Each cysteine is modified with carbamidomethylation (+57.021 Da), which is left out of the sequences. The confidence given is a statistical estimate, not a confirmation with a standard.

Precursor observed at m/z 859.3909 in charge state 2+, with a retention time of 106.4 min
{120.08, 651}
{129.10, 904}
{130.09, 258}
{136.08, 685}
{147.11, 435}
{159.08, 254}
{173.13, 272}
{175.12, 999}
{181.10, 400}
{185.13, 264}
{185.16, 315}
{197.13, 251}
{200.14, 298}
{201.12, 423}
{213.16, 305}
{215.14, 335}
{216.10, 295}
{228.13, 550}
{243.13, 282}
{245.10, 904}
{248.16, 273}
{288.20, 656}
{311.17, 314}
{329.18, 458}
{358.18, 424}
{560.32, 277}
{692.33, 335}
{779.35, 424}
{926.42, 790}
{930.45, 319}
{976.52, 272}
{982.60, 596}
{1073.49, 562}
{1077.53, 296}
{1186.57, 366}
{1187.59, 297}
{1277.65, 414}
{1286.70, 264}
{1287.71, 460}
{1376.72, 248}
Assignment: DATPM[Oxidation]LFFSSNNETK
Confidence in the match: very strong
PTMs: oxidation on M5
Precursor mass error: +0.4 ppm
Cleavages seen: 6 of 14
Species: Schistosoma mansoni
Order not shown by the fragments: D1-M5, S9-E13
Ions assigned: 129.10 (y1-H2O) | 926.42 (y8) | 120.08 (imm(F)) | 1073.49 (y9) | 147.11 (y1) | 358.18 (internal PM[Oxidation]L) | 779.35 (y7) | 1186.57 (y10) | 248.16 (y2) | 130.09 (y1-NH3) | 159.08 (a2)

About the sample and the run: Species: Schistosoma mansoni. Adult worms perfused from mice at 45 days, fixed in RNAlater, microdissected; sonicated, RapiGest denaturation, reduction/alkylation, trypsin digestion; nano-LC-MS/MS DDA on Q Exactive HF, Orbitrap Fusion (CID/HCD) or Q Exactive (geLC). Experimental condition: material: male posterior third (back end); time: adult, 45 days after mouse infection; sex: male. Peptides were produced with trypsin as the protease.